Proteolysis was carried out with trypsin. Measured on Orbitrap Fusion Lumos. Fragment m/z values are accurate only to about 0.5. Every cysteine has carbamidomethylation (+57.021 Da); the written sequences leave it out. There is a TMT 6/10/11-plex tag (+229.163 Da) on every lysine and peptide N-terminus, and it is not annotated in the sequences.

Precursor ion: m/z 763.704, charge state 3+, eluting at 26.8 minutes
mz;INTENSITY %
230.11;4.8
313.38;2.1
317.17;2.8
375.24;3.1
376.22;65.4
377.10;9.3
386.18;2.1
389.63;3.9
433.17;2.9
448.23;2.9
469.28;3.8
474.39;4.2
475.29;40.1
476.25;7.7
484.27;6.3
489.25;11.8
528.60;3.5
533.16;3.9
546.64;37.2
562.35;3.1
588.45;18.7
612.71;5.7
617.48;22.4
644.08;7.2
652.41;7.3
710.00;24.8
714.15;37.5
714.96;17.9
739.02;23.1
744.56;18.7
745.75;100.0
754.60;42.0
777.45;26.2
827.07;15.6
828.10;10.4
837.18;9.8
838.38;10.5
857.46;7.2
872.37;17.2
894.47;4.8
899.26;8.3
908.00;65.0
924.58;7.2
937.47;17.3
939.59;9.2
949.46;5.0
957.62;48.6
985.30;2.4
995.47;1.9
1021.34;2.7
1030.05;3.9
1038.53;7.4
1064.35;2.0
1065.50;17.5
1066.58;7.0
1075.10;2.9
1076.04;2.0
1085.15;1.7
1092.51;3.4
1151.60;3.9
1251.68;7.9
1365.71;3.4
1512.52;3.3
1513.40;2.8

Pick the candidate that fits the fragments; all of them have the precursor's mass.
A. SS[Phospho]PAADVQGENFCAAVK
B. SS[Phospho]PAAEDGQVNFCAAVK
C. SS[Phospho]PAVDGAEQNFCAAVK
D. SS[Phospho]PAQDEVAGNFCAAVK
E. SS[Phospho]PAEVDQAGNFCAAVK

Option A: SS[Phospho]PAADVQGENFCAAVK. Matches among the b and y ions: 18 for A, 14 for B, 14 for C, 14 for D and 16 for E.

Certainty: 98%
Matched peaks: b1 at 317.17; y1 at 376.22; y1 M+1 at 377.10; b2-H3PO4 at 386.18; y2 at 475.29; y2 M+1 at 476.25; b2 at 484.27; b8++ at 533.16; y3 at 546.64; y9++ at 612.71; y4 at 617.48; b4 at 652.41; y5 at 777.45; b13++ at 837.18; b6 at 838.38; b14++ at 872.37; y15-H2O++ at 894.47; b15++ at 908.00; y6 at 924.58; b7 at 937.47; b16++ at 957.62; y7 at 1038.53; b8 at 1065.50; b8 M+1 at 1066.58; b10 at 1251.68; b11 at 1365.71